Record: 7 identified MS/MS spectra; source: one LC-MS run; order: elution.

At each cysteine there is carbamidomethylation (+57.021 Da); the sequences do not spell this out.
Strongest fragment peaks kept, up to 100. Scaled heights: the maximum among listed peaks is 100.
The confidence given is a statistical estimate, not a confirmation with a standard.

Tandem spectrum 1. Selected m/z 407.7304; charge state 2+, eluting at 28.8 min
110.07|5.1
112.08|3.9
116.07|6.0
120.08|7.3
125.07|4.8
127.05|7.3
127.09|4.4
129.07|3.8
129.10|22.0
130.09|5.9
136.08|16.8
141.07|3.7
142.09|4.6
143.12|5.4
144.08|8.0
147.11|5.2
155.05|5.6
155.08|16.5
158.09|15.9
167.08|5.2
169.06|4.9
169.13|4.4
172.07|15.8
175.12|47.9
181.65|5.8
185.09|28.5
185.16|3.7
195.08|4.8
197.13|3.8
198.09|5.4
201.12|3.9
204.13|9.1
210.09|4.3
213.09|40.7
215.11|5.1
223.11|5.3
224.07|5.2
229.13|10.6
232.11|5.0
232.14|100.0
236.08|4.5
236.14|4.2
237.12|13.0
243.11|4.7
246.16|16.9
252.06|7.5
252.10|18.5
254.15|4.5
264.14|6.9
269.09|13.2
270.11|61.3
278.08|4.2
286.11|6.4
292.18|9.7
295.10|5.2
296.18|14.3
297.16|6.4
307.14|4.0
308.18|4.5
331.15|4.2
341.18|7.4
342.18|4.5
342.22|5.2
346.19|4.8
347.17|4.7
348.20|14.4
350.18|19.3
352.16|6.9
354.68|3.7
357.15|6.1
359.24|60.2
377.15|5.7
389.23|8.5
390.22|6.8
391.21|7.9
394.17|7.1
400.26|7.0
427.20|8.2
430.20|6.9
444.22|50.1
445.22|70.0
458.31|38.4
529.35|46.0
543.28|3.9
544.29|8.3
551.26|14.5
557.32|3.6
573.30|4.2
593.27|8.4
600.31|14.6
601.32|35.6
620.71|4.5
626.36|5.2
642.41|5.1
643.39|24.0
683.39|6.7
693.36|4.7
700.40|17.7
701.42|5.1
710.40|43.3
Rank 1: NGNAVLAR
ID confidence: 99%
Formula: C33H59N13O11; Matched intensity: 27%; Protein's organism: Mycobacterium tuberculosis
Peak labels: [(175.12, "y1"), (246.16, "y2"), (359.24, "y3"), (458.31, "y4"), (529.35, "y5"), (643.39, "y6"), (700.40, "y7"), (172.07, "b2"), (286.11, "b3"), (357.15, "b4"), (158.09, "y1-NH3"), (229.13, "y2-NH3"), (626.36, "y6-NH3"), (683.39, "y7-NH3"), (155.05, "b2-NH3"), (269.09, "b3-NH3"), (144.08, "a2"), (243.11, "internal-GNA"), (342.18, "internal-GNAV")]

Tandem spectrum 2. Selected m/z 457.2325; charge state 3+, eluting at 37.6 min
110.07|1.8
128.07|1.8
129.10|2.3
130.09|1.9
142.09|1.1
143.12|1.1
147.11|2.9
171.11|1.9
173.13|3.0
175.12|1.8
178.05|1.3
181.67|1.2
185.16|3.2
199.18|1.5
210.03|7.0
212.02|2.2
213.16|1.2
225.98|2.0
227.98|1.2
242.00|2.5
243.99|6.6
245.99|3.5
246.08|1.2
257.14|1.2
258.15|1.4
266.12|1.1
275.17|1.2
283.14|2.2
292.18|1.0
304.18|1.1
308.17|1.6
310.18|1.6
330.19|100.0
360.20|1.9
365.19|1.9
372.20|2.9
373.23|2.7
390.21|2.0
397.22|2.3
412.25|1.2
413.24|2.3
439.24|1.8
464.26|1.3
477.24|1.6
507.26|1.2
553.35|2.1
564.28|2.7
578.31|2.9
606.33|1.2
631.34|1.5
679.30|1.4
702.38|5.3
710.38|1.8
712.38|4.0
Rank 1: HQVVNLDSSGASR
ID confidence: 90%
Formula: C55H92N20O21; Matched intensity: 10%; Protein's organism: Mycobacterium tuberculosis
Peak labels: [(175.12, "y1"), (390.21, "y4"), (477.24, "y5"), (564.28, "y6"), (679.30, "y7"), (266.12, "b2"), (365.19, "b3"), (464.26, "b4"), (578.31, "b5"), (372.20, "y4-H2O"), (110.07, "H immonium")]

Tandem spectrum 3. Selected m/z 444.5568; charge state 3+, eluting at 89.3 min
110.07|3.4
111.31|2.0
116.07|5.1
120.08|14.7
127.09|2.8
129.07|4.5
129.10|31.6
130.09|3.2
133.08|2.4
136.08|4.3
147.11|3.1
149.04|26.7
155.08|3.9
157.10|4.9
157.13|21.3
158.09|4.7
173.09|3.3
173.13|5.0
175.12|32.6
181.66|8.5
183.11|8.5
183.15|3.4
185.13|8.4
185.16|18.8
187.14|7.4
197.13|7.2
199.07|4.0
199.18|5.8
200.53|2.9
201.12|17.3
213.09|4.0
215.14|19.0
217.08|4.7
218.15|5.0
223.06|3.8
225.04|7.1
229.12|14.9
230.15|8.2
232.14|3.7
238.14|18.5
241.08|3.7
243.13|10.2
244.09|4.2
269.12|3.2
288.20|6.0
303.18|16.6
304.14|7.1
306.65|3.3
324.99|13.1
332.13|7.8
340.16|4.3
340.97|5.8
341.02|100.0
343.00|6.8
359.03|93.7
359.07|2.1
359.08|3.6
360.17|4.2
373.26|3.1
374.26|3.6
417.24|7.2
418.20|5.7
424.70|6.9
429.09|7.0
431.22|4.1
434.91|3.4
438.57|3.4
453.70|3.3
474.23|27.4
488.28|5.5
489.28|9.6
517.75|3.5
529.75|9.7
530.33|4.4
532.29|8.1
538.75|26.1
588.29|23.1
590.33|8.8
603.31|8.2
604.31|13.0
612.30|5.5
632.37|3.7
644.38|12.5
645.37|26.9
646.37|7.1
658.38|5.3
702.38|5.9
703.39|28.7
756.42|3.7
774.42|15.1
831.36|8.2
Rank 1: GVVEVEEDSRGR
ID confidence: 99%
Formula: C53H90N18O22; Matched intensity: 21%; Protein's organism: Mycobacterium tuberculosis
Peak labels: [(175.12, "y1"), (232.14, "y2"), (238.14, "y4++"), (360.17, "y6++"), (424.70, "y7++"), (474.23, "y8++"), (538.75, "y9++"), (588.29, "y10++"), (157.10, "b2"), (158.09, "y1-NH3"), (831.36, "y7-NH3"), (529.75, "y9-H2O++"), (129.10, "a2")]

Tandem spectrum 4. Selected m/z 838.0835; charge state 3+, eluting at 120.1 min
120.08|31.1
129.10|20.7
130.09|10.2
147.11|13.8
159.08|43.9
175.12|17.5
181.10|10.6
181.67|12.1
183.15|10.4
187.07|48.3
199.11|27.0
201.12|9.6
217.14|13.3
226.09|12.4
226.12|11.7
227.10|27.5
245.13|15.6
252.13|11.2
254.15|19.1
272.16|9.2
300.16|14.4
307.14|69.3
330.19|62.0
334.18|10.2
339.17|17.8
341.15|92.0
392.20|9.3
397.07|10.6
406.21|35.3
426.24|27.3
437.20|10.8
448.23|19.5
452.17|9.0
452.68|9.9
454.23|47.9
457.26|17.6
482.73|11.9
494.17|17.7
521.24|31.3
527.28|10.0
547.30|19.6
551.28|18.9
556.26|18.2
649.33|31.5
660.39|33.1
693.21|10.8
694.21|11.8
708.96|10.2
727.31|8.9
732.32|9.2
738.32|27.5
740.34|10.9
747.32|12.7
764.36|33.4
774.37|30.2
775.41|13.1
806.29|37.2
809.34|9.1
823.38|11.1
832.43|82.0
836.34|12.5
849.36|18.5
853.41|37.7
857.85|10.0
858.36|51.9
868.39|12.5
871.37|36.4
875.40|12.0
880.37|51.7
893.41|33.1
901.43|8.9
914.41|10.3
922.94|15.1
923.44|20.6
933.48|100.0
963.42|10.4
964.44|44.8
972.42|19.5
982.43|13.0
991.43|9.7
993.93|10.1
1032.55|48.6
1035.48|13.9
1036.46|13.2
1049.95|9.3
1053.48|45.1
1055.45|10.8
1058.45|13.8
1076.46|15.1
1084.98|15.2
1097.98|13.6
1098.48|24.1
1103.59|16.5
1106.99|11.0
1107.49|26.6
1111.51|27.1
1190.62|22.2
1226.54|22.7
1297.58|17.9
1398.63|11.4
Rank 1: LMFYGQGAGGAPTASAVTGDLVMAAR
ID confidence: 99%
Formula: C109H174N30O34S2; Matched intensity: 28%; Protein's organism: Mycobacterium tuberculosis
Peak labels: [(175.12, "y1"), (448.23, "y4"), (547.30, "y5"), (660.39, "y6"), (775.41, "y7"), (832.43, "y8"), (933.48, "y9"), (1032.55, "y10"), (1103.59, "y11"), (1190.62, "y12"), (245.13, "b2"), (392.20, "b3"), (740.34, "b6"), (868.39, "b8"), (982.43, "b10"), (1053.48, "b11"), (964.44, "b10-H2O"), (1035.48, "b11-H2O"), (1036.46, "b11-NH3"), (217.14, "a2"), (226.12, "internal-GAP"), (254.15, "internal-AVT-H2O"), (272.16, "internal-AVT"), (527.28, "internal-PTASAV"), (120.08, "F immonium")]

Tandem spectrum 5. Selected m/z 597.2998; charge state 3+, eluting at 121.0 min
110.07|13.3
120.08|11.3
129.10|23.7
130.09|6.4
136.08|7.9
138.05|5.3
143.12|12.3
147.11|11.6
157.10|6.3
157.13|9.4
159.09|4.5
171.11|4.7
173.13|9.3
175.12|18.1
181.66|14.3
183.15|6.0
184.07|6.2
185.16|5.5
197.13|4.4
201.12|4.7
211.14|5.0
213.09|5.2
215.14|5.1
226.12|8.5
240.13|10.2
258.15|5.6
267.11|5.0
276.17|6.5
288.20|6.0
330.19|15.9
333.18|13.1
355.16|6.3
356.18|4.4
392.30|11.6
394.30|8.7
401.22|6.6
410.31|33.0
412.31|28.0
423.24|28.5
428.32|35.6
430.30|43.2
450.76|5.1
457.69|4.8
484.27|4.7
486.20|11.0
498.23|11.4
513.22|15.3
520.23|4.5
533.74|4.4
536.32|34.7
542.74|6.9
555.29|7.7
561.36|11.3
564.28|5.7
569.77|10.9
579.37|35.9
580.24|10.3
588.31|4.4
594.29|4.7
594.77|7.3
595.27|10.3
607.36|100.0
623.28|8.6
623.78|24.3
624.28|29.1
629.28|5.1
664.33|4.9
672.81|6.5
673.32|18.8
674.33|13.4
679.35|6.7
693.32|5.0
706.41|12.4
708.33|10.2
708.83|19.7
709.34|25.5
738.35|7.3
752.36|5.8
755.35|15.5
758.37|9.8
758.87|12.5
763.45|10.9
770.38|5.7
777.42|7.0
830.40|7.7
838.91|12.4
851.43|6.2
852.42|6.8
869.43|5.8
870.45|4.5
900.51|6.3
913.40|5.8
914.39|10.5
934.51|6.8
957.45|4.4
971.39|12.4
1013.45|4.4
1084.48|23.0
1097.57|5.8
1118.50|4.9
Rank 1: LPSEHEYGNGVAIFTR
ID confidence: 99%
Formula: C80H120N22O25; Matched intensity: 30%; Protein's organism: Mycobacterium tuberculosis
Peak labels: [(175.12, "y1"), (276.17, "y2"), (423.24, "y3"), (536.32, "y4"), (607.36, "y5"), (706.41, "y6"), (763.45, "y7"), (934.51, "y9"), (1097.57, "y10"), (838.91, "y15++"), (211.14, "b2"), (564.28, "b5"), (693.32, "b6"), (913.40, "b8"), (1084.48, "b10"), (542.74, "b10++"), (738.35, "y13-NH3++"), (830.40, "y15-NH3++"), (533.74, "b10-H2O++"), (183.15, "a2"), (580.24, "internal-PSEHE"), (110.07, "H immonium"), (120.08, "F immonium"), (136.08, "Y immonium")]

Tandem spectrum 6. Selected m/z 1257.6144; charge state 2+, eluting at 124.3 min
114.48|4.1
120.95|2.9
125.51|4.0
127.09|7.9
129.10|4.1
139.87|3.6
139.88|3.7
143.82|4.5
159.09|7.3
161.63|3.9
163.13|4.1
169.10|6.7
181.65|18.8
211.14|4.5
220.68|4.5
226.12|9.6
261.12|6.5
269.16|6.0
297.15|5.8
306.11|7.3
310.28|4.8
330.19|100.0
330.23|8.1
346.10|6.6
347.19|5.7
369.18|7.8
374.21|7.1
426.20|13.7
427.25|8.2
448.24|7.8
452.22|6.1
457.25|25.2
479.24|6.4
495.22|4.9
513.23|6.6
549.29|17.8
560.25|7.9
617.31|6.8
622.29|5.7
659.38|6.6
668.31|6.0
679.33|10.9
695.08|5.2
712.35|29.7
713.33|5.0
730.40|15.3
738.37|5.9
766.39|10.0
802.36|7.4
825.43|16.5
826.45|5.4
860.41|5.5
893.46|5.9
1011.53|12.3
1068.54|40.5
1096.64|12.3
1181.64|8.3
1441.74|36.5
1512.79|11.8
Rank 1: GPAAESM[Oxidation]AVTAAPYIGWLYTTAEK
ID confidence: 99%
Formula: C114H172N26O36S; Matched intensity: 45%; Protein's organism: Mycobacterium tuberculosis
Peak labels: [(347.19, "y3"), (448.24, "y4"), (549.29, "y5"), (712.35, "y6"), (825.43, "y7"), (1011.53, "y8"), (1068.54, "y9"), (1181.64, "y10"), (1441.74, "y12"), (1512.79, "y13"), (226.12, "b3"), (297.15, "b4"), (426.20, "b5"), (513.23, "b6"), (129.10, "y1-H2O"), (495.22, "b6-H2O"), (127.09, "a2"), (269.16, "a4"), (306.11, "internal-SM[Oxidation]A"), (369.18, "internal-PAAE"), (730.40, "internal-PYIGWL"), (159.09, "W immonium")]

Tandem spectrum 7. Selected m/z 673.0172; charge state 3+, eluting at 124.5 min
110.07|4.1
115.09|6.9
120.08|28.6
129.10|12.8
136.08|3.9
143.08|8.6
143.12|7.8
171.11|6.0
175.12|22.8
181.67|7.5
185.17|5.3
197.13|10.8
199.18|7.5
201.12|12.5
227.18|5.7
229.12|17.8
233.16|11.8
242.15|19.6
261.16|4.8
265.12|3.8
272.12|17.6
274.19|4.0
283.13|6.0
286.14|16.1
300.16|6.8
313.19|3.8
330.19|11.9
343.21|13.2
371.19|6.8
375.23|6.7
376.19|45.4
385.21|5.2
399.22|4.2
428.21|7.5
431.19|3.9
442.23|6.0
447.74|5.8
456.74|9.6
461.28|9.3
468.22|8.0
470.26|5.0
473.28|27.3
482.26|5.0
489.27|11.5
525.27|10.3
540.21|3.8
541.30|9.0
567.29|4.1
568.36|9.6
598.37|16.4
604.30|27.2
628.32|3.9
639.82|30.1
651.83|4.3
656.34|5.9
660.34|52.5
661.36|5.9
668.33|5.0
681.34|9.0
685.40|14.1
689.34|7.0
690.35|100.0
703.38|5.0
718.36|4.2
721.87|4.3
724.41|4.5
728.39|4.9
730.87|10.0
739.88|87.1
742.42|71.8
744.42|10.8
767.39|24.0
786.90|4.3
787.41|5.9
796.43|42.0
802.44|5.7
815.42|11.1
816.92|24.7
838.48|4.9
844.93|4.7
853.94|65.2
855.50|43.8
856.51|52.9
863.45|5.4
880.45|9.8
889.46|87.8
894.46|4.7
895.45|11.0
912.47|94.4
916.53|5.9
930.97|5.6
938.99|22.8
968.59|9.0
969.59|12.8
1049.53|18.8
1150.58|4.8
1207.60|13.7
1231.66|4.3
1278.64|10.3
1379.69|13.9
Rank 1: GVDIVVDPVGGDRFTDSLR
ID confidence: 90%
Formula: C87H141N25O30; Matched intensity: 13%; Protein's organism: Mycobacterium tuberculosis
Peak labels: [(175.12, "y1"), (375.23, "y3"), (447.74, "y7++"), (660.34, "y12++"), (767.39, "y14++"), (816.92, "y15++"), (930.97, "y17++"), (272.12, "b3"), (385.21, "b4"), (651.83, "y12-NH3++"), (129.10, "a2"), (120.08, "F immonium")]
Likely interfering peptide: AAVADLVTAGTHPSCPKPAR (3+), giving b2 143.08, b3 242.15, b4 313.19, y3 343.21, b5 428.21, b6 541.30, y5 568.36, y7 815.42, y8 912.47, y9 1049.53, y10 1150.58, y11 1207.60, y12 1278.64, y13 1379.69

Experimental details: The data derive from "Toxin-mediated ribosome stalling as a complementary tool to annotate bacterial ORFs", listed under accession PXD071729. Source species: Mycobacterium tuberculosis H37Rv. Cleaved with trypsin. The measurements were made on Orbitrap Eclipse.